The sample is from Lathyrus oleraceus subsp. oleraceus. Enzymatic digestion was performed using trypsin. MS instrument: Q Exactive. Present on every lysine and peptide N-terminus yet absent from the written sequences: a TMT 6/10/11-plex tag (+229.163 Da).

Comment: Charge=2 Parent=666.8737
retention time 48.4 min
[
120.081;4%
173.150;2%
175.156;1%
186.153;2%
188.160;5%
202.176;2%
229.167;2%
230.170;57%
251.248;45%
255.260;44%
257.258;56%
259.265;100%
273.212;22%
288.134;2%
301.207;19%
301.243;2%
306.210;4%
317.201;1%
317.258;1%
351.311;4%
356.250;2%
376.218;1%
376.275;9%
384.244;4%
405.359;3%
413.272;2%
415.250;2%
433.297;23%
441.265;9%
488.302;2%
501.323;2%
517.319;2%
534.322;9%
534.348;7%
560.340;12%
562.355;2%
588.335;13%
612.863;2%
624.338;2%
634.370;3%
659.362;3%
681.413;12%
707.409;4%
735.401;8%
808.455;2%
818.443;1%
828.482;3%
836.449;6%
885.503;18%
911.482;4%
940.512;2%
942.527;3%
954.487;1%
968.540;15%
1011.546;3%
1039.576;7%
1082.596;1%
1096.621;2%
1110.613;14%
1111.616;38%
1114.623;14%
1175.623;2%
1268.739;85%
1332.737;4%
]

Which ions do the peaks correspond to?
120.081,imm. F
230.170,cleaved tag
273.212,a1
301.207,b1
376.275,y1
384.244,b2-CH4SO
433.297,y2
441.265,b3-CH4SO
517.319,y3-NH3
534.348,y3
588.335,b4-CH4SO
681.413,y4
735.401,b5-CH4SO
828.482,y5
836.449,b6-CH4SO
885.503,y6
968.540,y7-CH4SO
1332.737,prec

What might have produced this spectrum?
AM[Oxidation]GFFTGK (confident, 99%)